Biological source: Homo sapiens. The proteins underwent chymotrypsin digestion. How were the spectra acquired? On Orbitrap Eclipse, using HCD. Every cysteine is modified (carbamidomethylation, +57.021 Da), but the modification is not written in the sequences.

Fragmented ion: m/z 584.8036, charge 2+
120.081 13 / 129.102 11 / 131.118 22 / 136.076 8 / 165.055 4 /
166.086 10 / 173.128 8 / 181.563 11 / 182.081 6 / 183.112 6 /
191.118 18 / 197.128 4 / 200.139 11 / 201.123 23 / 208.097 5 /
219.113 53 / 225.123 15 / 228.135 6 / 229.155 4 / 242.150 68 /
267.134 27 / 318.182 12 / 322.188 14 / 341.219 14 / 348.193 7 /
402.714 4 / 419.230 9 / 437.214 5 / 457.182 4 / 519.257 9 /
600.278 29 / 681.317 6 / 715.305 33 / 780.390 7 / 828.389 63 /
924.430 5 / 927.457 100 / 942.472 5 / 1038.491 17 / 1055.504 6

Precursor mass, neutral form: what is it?
In daltons, 1167.593, from (m/z − 1.00728) × 2.

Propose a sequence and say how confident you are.
LQVLDYDRF, probability 0.99

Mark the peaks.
[(120.081, "imm. F"), (136.076, "imm. Y"), (166.086, "y1"), (200.139, "int(QV-CO)"), (225.123, "b2-NH3"), (228.135, "int(QV)"), (242.150, "b2"), (322.188, "y2"), (341.219, "b3"), (437.214, "y3"), (519.257, "y8-H2O(2+)"), (600.278, "y4"), (715.305, "y5"), (828.389, "y6"), (927.457, "y7"), (1038.491, "y8-NH3")]

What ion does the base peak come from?
m/z 927.457 is due to y7, that is, the last 7 residues (VLDYDRF), charge 1+.

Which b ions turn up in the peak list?
b2 and b3.